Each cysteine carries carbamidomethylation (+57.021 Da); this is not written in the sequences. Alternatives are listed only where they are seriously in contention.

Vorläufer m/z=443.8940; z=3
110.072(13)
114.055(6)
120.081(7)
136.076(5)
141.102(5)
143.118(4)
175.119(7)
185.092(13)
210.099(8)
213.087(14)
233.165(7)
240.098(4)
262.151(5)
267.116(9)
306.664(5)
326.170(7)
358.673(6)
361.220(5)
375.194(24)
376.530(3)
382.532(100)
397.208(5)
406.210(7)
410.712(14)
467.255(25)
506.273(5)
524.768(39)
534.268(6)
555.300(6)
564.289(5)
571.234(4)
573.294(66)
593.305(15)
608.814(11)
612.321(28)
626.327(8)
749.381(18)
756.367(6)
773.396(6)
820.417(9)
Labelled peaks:
y1 +R: 175.119
y2 +S: 262.151
y3 +V: 361.220
y5 +GH: 555.300
y6 +G: 612.321
y6++: 306.664
y7 +H: 749.381
y7++: 375.194
y8 +A: 820.417
y8++: 410.712
y9++ +L: 467.255
y10++ +D: 524.768
y11++ +P: 573.294
y11+++: 382.532
y12++ +A: 608.814
y12+++: 406.210
b1 +[Acetyl]-A: 114.055
b2 +A: 185.092
y11-H2O++: 564.289
PD internal: 213.087
PDL internal: 326.170
APDL internal: 397.208
PDLAH internal: 534.268
H immonium: 110.072
Proposed peptides:
1) [Acetyl]-AAPDLAHGGHVSR (firm)
Formula: C56H88N20O18 | Monoisotopic mass: 1328.6585 Da | Error: +1.2 ppm | Bond coverage: 11 of 12 | Protein match: Zinc finger protein 778 (ZNF778, Q96MU6) | Measured neutral mass: 1328.660 Da

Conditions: The sample analysed here came from Homo sapiens. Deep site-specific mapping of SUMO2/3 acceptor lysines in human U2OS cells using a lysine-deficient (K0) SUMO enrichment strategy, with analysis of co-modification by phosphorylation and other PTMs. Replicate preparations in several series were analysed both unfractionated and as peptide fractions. Digest: trypsin. Fragmentation by HCD.